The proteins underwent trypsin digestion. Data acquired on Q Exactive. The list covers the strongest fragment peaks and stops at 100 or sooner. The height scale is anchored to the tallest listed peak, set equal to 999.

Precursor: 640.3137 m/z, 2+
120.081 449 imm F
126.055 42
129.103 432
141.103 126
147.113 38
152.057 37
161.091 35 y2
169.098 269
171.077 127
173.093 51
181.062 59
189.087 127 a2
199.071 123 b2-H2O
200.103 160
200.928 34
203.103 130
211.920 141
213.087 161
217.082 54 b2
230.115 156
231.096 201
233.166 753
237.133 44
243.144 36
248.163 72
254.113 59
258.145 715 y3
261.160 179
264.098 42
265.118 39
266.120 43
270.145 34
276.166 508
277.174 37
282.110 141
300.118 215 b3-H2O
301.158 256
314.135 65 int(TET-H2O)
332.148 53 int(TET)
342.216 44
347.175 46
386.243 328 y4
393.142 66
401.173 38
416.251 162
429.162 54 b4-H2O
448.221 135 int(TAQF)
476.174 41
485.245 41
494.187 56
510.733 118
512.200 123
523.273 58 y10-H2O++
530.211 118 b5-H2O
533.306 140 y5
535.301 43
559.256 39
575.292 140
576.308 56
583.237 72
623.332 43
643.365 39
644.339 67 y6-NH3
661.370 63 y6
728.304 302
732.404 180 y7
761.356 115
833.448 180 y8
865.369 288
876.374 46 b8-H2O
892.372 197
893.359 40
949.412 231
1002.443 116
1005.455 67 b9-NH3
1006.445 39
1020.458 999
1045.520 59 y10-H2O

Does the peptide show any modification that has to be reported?
Negative.

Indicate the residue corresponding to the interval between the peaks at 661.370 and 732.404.
A residue mass of 71.037, that of alanine (A), matches the observed gap of 71.034.

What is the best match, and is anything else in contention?
ESTETAQFKPAA, 99%

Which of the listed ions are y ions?
y2, y3, y4, y5, y6, y7 and y8.

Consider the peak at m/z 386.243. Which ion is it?
The peak at m/z 386.243 comes from y4, that is, the last 4 residues (KPAA), charge 1+.